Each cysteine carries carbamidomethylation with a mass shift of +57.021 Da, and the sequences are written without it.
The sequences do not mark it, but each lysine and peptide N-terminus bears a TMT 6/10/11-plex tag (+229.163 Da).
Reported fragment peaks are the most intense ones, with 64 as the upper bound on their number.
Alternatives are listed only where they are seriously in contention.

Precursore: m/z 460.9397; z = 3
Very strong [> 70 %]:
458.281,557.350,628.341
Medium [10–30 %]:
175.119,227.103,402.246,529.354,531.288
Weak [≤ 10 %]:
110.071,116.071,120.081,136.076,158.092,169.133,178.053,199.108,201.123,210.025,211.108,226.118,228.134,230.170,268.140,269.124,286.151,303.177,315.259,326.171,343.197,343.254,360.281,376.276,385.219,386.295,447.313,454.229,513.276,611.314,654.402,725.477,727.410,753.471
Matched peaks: 175.119 [y1 +R], 303.177 [y2 +Q], 402.246 [y3 +V], 531.288 [y4 +E], 628.341 [y5 +P], 727.410 [y6 +V], 343.254 [b1 +I], 458.281 [b2 +D], 557.350 [b3 +V], 654.402 [b4 +P], 753.471 [b5 +V], 158.092 [y1-NH3], 286.151 [y2-NH3], 385.219 [y3-NH3], 513.276 [y4-H2O], 611.314 [y5-NH3], 315.259 [a1], 529.354 [a3], 725.477 [a5], 199.108 [int. PE-CO], 227.103 [int. PE], 228.134 [int. VQ], 326.171 [int. VPE], 454.229 [int. PEVQ], 230.170 [cleaved tag]
Top hit: IDVPVPEVQR
How sure: 99%
Precursor mass error: -0.2 ppm; Backbone bonds with an ion: 9 of 9; Organism: Homo sapiens; Observed mass: 1379.797 Da; Residues the ladder does not order: none

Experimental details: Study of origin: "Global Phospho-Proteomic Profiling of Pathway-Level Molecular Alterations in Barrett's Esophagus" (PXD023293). The sample originates from Homo sapiens. Sample details: material: esophageal biopsy; multiplexed: Barrett's esophagus, paired adjacent normal and non-Barrett's control biopsies. Protease: trypsin. The data come from Q Exactive HF-X. Multiply charged fragments may be listed at their singly charged m/z, since the data were charge-deconvoluted.